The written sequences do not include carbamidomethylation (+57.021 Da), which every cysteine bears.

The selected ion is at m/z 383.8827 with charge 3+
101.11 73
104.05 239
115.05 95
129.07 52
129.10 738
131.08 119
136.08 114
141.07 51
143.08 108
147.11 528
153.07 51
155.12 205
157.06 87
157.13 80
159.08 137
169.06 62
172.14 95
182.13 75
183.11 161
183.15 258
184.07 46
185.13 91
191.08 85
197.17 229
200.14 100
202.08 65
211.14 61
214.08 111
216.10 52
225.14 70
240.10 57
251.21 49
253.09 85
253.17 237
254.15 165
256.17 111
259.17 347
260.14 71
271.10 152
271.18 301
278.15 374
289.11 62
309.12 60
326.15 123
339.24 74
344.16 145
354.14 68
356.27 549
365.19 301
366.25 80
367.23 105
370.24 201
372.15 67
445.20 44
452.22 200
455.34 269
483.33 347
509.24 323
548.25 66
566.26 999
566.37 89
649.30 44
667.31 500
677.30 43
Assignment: KAAIVTGGSSMK (prob. 0.99)
Precursor mass error: +3.4 ppm; Bonds covered: 9 of 11; Precursor neutral mass: 1148.626 Da; Order taken from the database: K1-A2, I4-V5
Assigned peaks:
101.11 73 a1
104.05 239 M immonium
115.05 95 internal GG
129.07 52 n/a
129.10 738 y1-H2O
131.08 119 internal TG-CO
136.08 114 n/a
141.07 51 internal TG-H2O
143.08 108 internal AA
147.11 528 y1
153.07 51 n/a
155.12 205 n/a
157.06 87 n/a
157.13 80 internal AI-CO
159.08 137 internal TG
169.06 62 n/a
172.14 95 a2
182.13 75 b2-H2O
183.11 161 b2-NH3
183.15 258 n/a
184.07 46 internal GGS-H2O
185.13 91 internal AI
191.08 85 n/a
197.17 229 n/a
200.14 100 b2
202.08 65 internal GGS
211.14 61 n/a
214.08 111 n/a
216.10 52 internal TGG
225.14 70 n/a
240.10 57 n/a
251.21 49 n/a
253.09 85 n/a
253.17 237 b3-H2O
254.15 165 b3-NH3
256.17 111 internal AAI
259.17 347 n/a
260.14 71 y2-H2O
271.10 152 n/a
271.18 301 b3
278.15 374 y2
289.11 62 internal GGSS
309.12 60 n/a
326.15 123 n/a
339.24 74 n/a
344.16 145 n/a
354.14 68 n/a
356.27 549 n/a
365.19 301 y3
366.25 80 b4-H2O
367.23 105 b4-NH3
370.24 201 n/a
372.15 67 n/a
445.20 44 n/a
452.22 200 y4
455.34 269 a5
483.33 347 b5
509.24 323 y5
548.25 66 y6-H2O
566.26 999 y6
566.37 89 b6-H2O
649.30 44 y7-H2O
667.31 500 y7
677.30 43 n/a

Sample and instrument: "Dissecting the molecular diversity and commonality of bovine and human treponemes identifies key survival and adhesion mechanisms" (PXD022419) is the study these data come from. The sample: organism: Treponema sp. T19; material: cell pellet. Digestion enzyme: trypsin. Spectrometer: Q Exactive.